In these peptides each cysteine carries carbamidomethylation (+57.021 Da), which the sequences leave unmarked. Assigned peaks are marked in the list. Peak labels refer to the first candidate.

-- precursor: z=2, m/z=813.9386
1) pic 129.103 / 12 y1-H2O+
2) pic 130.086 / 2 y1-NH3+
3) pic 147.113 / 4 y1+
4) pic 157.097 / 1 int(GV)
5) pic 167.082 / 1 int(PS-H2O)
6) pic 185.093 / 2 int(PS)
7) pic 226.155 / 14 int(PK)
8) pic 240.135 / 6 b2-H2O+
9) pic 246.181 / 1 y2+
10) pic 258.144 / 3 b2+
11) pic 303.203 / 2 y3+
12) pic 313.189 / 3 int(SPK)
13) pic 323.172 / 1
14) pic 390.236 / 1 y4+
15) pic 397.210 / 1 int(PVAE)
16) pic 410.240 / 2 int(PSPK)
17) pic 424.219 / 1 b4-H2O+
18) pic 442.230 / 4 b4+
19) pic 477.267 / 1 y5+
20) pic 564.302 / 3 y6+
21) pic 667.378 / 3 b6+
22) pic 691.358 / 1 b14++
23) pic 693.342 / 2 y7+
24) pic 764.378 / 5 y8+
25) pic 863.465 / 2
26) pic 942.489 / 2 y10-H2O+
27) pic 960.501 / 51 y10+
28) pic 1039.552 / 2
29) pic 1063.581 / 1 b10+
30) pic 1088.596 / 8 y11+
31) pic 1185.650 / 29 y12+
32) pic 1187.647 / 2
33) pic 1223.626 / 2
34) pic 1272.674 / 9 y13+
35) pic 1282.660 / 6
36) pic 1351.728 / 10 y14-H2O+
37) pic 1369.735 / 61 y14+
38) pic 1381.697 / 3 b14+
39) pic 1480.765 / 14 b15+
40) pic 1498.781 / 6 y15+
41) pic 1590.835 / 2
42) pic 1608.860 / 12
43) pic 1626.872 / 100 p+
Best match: KEPSPKPVAESSSGVK (99%)
Modifications: none
Monoisotopic mass: 1625.8625 Da
Mass error: +0.1 ppm
Backbone bonds with an ion: 14 of 15
Protein: Bifunctional glutamate/proline--tRNA ligase (LOC113498448, A0A7E5W0U1)
Protein's organism: Trichoplusia ni
Precursor neutral mass: 1625.863 Da

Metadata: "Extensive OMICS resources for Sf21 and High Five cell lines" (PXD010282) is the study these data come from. The study covers Spodoptera frugiperda and Trichoplusia ni. enzyme=trypsin. Fragments with a clear isotope pattern were recalculated as singly charged ions.